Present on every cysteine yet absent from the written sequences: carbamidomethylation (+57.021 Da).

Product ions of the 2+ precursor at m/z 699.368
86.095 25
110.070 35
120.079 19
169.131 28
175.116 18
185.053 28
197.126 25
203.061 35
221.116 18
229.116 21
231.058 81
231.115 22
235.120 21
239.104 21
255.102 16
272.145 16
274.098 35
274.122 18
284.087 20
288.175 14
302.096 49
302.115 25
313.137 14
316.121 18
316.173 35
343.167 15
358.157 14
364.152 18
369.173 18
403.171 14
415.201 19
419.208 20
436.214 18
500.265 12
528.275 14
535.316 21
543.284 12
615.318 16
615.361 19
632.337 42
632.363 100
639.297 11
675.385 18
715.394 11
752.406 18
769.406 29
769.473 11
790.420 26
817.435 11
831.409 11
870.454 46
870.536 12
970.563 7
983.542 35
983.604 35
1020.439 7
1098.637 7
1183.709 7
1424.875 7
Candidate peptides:
#1 DDAILTHPVFNR	99%
Molecular formula: C62H96N18O19 | Calculated monoisotopic mass: 1396.7099 Da | Intensity explained: 41% | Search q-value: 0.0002 | Protein: Glycine dehydrogenase (decarboxylating) (gcvP, A6TDR5) | Precursor neutral mass: 1396.721 Da
Fragment assignments: 86.095 (immonium L/I), 110.070 (immonium H), 120.079 (immonium F), 175.116 (y1), 231.058 (b2), 274.098 (a3), 284.087 (b3-H2O), 302.096 (b3), 419.208 (y3-NH3), 528.275 (b5), 615.318 (y5-NH3), 632.363 (y5), 769.406 (y6), 870.454 (y7), 983.542 (y8)

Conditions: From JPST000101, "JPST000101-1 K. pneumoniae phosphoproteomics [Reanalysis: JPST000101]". The material is from Klebsiella pneumoniae. Sample details: extract: phosphopeptide enrichment. For digestion, trypsin was used. The mass spectrometer was TripleTOF 5600.